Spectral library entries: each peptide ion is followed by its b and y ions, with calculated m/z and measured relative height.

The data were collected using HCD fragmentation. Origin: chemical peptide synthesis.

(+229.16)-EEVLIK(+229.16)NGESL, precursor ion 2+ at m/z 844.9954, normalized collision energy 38
132.102 | 2 (y1); 359.213 | 49 (b1); 488.255 | 79 (b2); 585.879 | 39 (b6++);
587.324 | 79 (b3); 642.900 | 40 (b7++); 671.411 | 22 (b8++); 700.408 | 100 (b4);
735.932 | 83 (b9++); 779.448 | 33 (b10++); 813.492 | 59 (b5); 876.499 | 58 (y6);
989.583 | 30 (y7); 1102.667 | 26 (y8); 1201.735 | 12 (y9); 1330.778 | 13 (y10)

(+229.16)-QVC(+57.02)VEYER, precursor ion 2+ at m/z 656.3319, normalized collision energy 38
175.119 | 100 (y1); 304.162 | 6 (y2); 358.229 | 60 (b1); 457.297 | 25 (b2);
467.225 | 32 (y3); 596.267 | 4 (y4); 617.328 | 29 (b3); 695.336 | 4 (y5);
716.396 | 18 (b4); 845.439 | 33 (b5); 855.367 | 10 (y6); 954.435 | 12 (y7);
1008.502 | 6 (b6); 1137.545 | 7 (b7)

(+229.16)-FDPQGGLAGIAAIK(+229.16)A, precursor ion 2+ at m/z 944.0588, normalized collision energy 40
377.239 | 19 (b1); 447.313 | 23 (y2); 492.266 | 100 (b2); 560.397 | 11 (y3);
631.434 | 11 (y4); 702.471 | 13 (y5); 717.377 | 6 (b4); 774.398 | 4 (b5);
815.555 | 3 (y6); 831.420 | 10 (b6); 872.577 | 6 (y7); 943.614 | 5 (y8);
944.504 | 10 (b7); 1015.541 | 5 (b8); 1072.562 | 12 (b9); 1113.719 | 2 (y10);
1170.741 | 3 (y11); 1185.646 | 5 (b10); 1256.684 | 4 (b11); 1327.721 | 5 (b12);
1395.852 | 5 (y13)

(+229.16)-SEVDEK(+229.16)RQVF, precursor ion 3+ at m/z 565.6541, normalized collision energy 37
166.086 | 11 (y1); 265.155 | 3 (y2); 317.202 | 5 (b1); 446.245 | 34 (b2);
453.790 | 43 (y5++); 518.311 | 99 (y6++); 545.313 | 15 (b3); 549.314 | 4 (y4);
573.824 | 27 (b6++); 575.825 | 4 (y7++); 625.359 | 16 (y8++); 651.875 | 10 (b7++);
660.340 | 100 (b4); 689.880 | 7 (y9++); 789.383 | 27 (b5)

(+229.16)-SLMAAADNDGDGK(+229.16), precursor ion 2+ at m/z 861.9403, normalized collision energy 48
317.202 | 100 (b1); 376.276 | 11 (y1); 430.286 | 68 (b2); 433.297 | 46 (y2);
548.324 | 2 (y3); 561.327 | 52 (b3); 605.346 | 14 (y4); 632.364 | 30 (b4);
703.401 | 11 (b5); 720.373 | 2 (y5); 774.438 | 2 (b6); 834.415 | 3 (y6);
889.465 | 3 (b7)

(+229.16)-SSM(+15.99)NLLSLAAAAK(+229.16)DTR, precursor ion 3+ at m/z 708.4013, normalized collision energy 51
175.119 | 31 (y1); 276.167 | 100 (y2); 317.202 | 16 (b1); 391.194 | 2 (y3);
404.234 | 28 (b2); 410.248 | 1 (y5++); 551.270 | 16 (b3); 665.313 | 24 (b4);
778.397 | 4 (b5); 819.489 | 3 (y5); 890.526 | 5 (y6); 891.481 | 1 (b6);
961.563 | 6 (y7); 1032.600 | 8 (y8); 1145.684 | 2 (y9); 1232.716 | 7 (y10);
1345.800 | 3 (y11)

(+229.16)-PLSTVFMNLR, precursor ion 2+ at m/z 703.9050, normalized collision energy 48
175.119 | 100 (y1); 288.203 | 18 (y2); 327.223 | 7 (b1); 402.246 | 11 (y3);
440.307 | 29 (b2); 527.339 | 38 (b3); 533.286 | 6 (y4); 628.387 | 78 (b4);
680.355 | 10 (y5); 727.455 | 43 (b5); 779.423 | 9 (y6); 874.524 | 23 (b6);
880.471 | 4 (y7); 967.503 | 9 (y8)

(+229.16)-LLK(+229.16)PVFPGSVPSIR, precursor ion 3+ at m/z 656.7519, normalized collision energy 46
175.119 | 90 (y1); 288.203 | 5 (y2); 343.254 | 100 (b1); 358.208 | 4 (y7++);
375.235 | 2 (y3); 407.302 | 45 (b3++); 455.828 | 8 (b4++); 456.338 | 72 (b2);
472.288 | 40 (y4); 505.362 | 33 (b5++); 571.356 | 6 (y5); 578.897 | 24 (b6++);
655.934 | 9 (b8++); 699.450 | 7 (b9++); 715.410 | 15 (y7); 756.959 | 3 (y12++);
812.462 | 45 (y8); 813.596 | 10 (b3); 910.649 | 1 (b4); 959.531 | 13 (y9);
1009.717 | 2 (b5); 1058.599 | 5 (y10); 1155.652 | 32 (y11)

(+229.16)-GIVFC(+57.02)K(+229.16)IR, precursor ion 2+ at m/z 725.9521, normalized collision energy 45
175.119 | 68 (y1); 287.192 | 100 (b1); 288.203 | 18 (y2); 400.276 | 89 (b2);
499.344 | 59 (b3); 582.354 | 7 (b6++); 582.860 | 3 (y7++); 638.896 | 3 (b7++);
645.461 | 7 (y3); 646.413 | 27 (b4); 805.492 | 8 (y4); 806.443 | 18 (b5);
952.560 | 12 (y5); 1051.628 | 11 (y6); 1163.701 | 3 (b6); 1164.712 | 4 (y7)